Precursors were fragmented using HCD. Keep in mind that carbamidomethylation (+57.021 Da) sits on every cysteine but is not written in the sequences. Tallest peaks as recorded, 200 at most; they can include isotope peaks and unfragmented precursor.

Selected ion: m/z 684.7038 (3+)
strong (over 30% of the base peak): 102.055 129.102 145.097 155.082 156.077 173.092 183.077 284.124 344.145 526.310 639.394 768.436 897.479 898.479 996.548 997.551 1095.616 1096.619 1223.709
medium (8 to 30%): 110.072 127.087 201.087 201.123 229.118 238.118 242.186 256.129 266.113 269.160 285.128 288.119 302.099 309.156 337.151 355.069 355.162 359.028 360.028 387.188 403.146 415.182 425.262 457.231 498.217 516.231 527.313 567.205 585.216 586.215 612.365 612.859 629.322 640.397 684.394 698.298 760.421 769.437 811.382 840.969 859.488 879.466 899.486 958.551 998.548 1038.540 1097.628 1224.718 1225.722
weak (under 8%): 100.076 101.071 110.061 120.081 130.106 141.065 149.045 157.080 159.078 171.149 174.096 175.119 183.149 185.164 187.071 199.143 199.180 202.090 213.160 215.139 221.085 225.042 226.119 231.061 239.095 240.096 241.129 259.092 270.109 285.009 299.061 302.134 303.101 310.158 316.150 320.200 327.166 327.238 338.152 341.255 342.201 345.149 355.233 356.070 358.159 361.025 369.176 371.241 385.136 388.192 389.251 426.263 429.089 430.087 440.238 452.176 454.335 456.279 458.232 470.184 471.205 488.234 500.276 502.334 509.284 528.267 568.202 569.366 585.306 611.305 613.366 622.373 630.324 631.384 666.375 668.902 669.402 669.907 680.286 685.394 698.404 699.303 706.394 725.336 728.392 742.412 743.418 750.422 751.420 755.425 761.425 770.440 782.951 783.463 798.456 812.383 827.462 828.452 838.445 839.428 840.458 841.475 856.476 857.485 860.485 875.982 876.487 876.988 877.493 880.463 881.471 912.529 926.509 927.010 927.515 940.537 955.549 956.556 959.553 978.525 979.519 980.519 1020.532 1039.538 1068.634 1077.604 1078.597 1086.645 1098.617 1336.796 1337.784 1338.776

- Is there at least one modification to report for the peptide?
  The answer is no.

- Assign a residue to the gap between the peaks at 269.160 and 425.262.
  The residue matching the gap of 156.102 is arginine (R), residue mass 156.101.

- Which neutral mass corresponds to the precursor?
  With 1.00728 as the proton mass, (m/z − 1.00728) × 3 = 2051.090 Da.

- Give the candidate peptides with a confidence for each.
    EATADDLIKVVEELTRIH, 99%

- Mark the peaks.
  102.055 a1
110.072 imm. H
156.077 y1
157.080 y1 isotope
159.078 internal AD-CO
171.149 internal VV-CO
173.092 a2
174.096 a2 isotope
183.077 b2-H2O
187.071 internal AD
199.143 internal VV
201.087 b2
201.123 internal DL-CO
202.090 b2 isotope
215.139 internal LT
229.118 internal DL
231.061 internal DD
242.186 internal IK
259.092 internal EE
269.160 y2
270.109 internal TAD-H2O
284.124 b3-H2O
285.128 b3-H2O isotope
288.119 internal TAD
302.099 internal ADD
302.134 b3
303.101 internal ADD isotope
320.200 y5++
327.238 internal KVV
341.255 internal IKV
342.201 internal DLI
344.145 internal DDL
345.149 internal DDL isotope
355.162 b4-H2O
358.159 internal VEE
371.241 internal LTR
403.146 internal TADD
415.182 internal ADDL
425.262 y3
426.263 y3 isotope
440.238 y7-H2O++
454.335 internal LIKV
456.279 internal KVVE
457.231 internal DDLI
458.232 internal DDLI isotope
470.184 b5-H2O
509.284 y4-NH3
526.310 y4
527.313 y4 isotope
585.216 b6-H2O
586.215 b6-H2O isotope
612.365 y10++
622.373 y5-NH3
639.394 y5
640.397 y5 isotope
668.902 y11++
669.402 y11++ isotope
669.907 y11++ 2nd isotope
698.298 b7-H2O
699.303 b7-H2O isotope
750.422 y6-H2O
751.420 y6-H2O isotope
768.436 y6
769.437 y6 isotope
770.440 y6 2nd isotope
782.951 y13++
811.382 b8-H2O
812.383 b8-H2O isotope
875.982 y15++
876.487 y15++ isotope
876.988 y15++ 2nd isotope
877.493 y15++ 3rd isotope
879.466 y7-H2O
880.463 y7-H2O isotope
881.471 y7-H2O 2nd isotope
897.479 y7
898.479 y7 isotope
899.486 y7 2nd isotope
926.509 y16++
927.010 y16++ isotope
927.515 y16++ 2nd isotope
996.548 y8
997.551 y8 isotope
998.548 y8 2nd isotope
1038.540 b10-H2O
1039.538 b10-H2O isotope
1077.604 y9-H2O
1078.597 y9-NH3
1095.616 y9
1096.619 y9 isotope
1097.628 y9 2nd isotope
1223.709 y10
1224.718 y10 isotope
1225.722 y10 2nd isotope
1336.796 y11

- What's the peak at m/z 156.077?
  m/z 156.077 represents y1, namely the last residue (H), charge 1+.

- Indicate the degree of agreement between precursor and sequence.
  Error -0.2 ppm vs. calculated m/z 684.7039.

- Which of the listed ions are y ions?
  y1, y2, y3, y4, y5, y6, y7, y8, y9, y10, y11, y13, y15 and y16.

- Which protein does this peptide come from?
  DNA damage-binding protein 1 (DDB1, Q16531), residues 1123 to 1140.